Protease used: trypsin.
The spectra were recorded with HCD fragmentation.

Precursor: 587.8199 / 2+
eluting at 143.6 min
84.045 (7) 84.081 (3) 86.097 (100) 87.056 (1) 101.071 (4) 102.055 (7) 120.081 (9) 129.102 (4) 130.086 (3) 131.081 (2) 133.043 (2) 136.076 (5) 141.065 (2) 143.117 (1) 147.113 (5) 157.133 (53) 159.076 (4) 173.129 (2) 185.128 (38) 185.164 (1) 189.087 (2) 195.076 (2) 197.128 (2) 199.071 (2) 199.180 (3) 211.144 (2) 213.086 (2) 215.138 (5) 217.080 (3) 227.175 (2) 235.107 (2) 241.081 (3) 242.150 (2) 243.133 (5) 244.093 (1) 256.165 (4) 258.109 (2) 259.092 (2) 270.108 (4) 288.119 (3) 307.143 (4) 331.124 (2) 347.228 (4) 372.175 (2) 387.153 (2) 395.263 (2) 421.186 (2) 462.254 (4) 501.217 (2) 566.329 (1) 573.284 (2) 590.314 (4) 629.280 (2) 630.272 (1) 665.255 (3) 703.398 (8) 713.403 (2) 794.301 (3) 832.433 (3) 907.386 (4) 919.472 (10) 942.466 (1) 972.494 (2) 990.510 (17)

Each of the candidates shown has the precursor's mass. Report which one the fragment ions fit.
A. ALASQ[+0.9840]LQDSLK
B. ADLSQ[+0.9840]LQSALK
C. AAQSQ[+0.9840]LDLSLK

The answer is A.

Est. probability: 0.99
Peak annotations: 147.113 y1, 347.228 y3, 462.254 y4, 590.314 y5, 703.398 y6, 832.433 y7, 919.472 y8, 990.510 y9, 185.128 b2, 256.165 b3, 129.102 y1-H2O, 130.086 y1-NH3, 573.284 y5-NH3, 972.494 y9-H2O, 157.133 a2, 131.081 int AS-CO, 141.065 int AS-H2O, 159.076 int AS, 189.087 int SQ[+0.9840]-CO, 199.071 int SQ[+0.9840]-H2O, 215.138 int Q[+0.9840]L-CO, 217.080 int SQ[+0.9840], 242.150 int LQ, 243.133 int Q[+0.9840]L, 244.093 int QD, 270.108 int ASQ[+0.9840]-H2O, 288.119 int ASQ[+0.9840], 331.124 int QDS, 84.045 Imm-Q-NH3, 84.081 Imm-K-NH3, 86.097 Imm-L/I, 101.071 Imm-Q